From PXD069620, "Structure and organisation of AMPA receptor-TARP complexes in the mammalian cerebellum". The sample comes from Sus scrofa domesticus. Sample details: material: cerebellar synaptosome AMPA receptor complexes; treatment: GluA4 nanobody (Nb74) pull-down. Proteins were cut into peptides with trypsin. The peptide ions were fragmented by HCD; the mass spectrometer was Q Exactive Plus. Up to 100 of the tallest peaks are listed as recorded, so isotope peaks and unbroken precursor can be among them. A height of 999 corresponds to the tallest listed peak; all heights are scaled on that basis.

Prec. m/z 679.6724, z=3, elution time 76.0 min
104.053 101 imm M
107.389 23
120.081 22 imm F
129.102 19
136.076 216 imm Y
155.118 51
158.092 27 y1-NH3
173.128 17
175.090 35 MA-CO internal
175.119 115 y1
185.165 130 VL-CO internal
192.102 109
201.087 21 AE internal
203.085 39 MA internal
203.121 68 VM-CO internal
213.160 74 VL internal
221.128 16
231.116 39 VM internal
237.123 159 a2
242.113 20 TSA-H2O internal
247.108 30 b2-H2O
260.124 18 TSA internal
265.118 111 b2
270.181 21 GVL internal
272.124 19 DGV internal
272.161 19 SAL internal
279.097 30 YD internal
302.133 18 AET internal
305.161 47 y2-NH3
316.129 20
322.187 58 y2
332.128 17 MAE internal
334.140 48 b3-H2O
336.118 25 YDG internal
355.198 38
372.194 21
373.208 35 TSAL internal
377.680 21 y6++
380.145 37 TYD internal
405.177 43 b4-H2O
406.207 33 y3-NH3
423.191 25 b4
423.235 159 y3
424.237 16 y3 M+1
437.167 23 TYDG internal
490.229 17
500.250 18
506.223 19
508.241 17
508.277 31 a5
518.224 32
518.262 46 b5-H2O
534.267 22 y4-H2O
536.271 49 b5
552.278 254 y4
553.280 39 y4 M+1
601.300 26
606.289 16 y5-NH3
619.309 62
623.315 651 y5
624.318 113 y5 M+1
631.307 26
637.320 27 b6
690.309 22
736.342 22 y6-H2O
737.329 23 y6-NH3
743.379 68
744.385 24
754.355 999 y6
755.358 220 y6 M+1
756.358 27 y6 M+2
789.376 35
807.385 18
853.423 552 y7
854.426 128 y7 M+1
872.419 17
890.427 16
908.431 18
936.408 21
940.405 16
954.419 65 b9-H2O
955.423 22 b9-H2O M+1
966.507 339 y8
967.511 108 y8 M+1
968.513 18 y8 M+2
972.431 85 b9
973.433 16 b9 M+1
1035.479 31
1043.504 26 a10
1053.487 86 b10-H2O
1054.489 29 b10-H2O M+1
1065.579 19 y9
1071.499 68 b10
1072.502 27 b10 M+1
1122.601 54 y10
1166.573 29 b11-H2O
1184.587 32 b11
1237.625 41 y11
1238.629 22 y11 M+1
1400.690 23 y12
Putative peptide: YTSALTYDGVLVMAETFR
Confidence: confident, 99%
Modifications: none | Formula: C92H141N21O29S | Precursor mass error: +1.4 ppm | Bond coverage: 15 of 17 | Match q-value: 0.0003 | Order taken from the database: Y1-T2, S3-A4